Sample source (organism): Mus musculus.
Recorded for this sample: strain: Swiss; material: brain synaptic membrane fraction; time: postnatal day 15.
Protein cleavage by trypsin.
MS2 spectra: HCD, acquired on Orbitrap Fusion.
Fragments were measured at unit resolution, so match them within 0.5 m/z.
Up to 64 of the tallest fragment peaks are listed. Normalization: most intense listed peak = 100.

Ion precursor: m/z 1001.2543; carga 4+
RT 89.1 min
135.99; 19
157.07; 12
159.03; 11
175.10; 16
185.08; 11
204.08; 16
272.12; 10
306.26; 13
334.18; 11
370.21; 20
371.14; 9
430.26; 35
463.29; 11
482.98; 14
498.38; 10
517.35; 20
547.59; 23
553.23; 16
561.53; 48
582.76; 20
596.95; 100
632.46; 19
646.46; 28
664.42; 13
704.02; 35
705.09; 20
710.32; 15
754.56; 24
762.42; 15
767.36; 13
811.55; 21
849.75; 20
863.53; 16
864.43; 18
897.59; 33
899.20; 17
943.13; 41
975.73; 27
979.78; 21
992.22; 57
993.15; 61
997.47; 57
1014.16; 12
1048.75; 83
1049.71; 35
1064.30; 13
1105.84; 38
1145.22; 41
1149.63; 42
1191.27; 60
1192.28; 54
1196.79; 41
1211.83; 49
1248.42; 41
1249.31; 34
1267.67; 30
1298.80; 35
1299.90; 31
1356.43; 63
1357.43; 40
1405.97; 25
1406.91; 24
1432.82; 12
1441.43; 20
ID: SPGQLQRPTGVAVDTNGDIIVADYDNRWVSIFSPEGK
Match probability: 0.99
Other contenders: none
Bond coverage: 21 of 36
Measured neutral mass: 4000.988 Da
Residues the ladder does not order: S1-P2, G3-Q4, L5-Q6, P8-V11, G17-D18, V21-D23, Y24-D25, N26-R27, V29-I31, P34-E35, G36-K37
Annotation: 204.08 y2 +GK; 430.26 y4 +PE; 517.35 y5 +S; 664.42 y6 +F; 1149.63 y10; 710.32 y12 2+ +NR; 849.75 y14 2+ +YD; 992.22 y17 2+ +VAD; 1048.75 y18 2+ +I; 1191.27 y21 2+ +GDI; 1248.42 y22 2+ +N; 1298.80 y23 2+ +T; 1356.43 y24 2+ +D; 1405.97 y25 2+ +V; 1441.43 y26 2+ +A; 1211.83 y33 3+; 185.08 b2 +SP; 370.21 b4 +GQ; 306.26 b6 2+ +LQ; 767.36 b7 +R; 561.53 b11 2+; 596.95 b12 2+ +A; 704.02 b14 2+ +VD; 754.56 b15 2+ +T; 811.55 b16 2+ +N; 897.59 b18 2+ +GD; 1014.16 b28 3+; 157.07 a2; 646.46 b13 2+ or y6-H2O; 864.43 y8 or b8; 135.99 Imm-Y; 159.03 Imm-W